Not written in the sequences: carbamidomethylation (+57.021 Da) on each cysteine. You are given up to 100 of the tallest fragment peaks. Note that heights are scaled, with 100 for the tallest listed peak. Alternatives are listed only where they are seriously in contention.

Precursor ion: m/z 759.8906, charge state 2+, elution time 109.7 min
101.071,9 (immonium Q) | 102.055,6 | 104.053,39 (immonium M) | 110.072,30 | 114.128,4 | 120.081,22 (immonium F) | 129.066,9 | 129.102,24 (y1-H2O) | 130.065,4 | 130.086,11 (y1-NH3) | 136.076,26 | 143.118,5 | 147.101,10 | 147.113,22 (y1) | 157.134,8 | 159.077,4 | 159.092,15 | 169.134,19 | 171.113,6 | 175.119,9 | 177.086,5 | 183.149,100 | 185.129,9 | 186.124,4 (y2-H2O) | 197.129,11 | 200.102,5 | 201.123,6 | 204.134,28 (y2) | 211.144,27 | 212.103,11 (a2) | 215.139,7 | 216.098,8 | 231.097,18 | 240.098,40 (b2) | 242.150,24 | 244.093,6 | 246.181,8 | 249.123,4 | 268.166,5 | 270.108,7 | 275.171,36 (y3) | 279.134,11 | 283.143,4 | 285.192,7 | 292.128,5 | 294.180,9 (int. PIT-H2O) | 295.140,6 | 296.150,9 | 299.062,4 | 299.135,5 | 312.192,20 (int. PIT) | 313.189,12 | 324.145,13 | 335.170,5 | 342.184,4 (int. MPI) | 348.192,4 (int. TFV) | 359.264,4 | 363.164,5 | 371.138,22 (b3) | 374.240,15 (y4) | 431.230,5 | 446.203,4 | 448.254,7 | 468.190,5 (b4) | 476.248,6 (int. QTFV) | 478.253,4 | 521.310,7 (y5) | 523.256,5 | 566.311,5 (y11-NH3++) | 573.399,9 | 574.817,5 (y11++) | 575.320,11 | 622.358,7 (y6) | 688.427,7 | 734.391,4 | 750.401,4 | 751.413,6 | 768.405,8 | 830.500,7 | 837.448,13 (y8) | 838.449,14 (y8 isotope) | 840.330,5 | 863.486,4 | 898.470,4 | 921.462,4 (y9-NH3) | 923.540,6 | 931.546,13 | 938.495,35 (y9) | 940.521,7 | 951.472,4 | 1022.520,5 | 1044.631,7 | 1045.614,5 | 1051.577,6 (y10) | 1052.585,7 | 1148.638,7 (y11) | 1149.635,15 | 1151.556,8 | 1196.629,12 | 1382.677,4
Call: (pyro)-QQMPITSQTFVAGK (90%)
PTMs: cyclisation to pyroglutamate on the N-terminus; Chemical formula: C67H107N17O21S; Calculated monoisotopic mass: 1517.7548 Da; Precursor error: +7.8 ppm; Matched intensity: 39%; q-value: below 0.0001; Observed mass: 1517.767 Da; Residues whose order the peaks leave open: Q1-Q2, S7-Q8
Another precursor seems to contribute: GDPVEASDLISSMAK [z=2] - 270.11 [b3] | 523.26 [y5] | 1022.52 [y10] | 1151.56 [y11]

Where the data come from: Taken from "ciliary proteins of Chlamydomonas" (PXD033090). Sample origin: Chlamydomonas reinhardtii. Experimental condition: strain: 21gr (CC-1690, mt+); genotype: wild type; material: cilia. Protease for the digest: trypsin. Acquisition details: instrument Q Exactive HF, fragmentation HCD.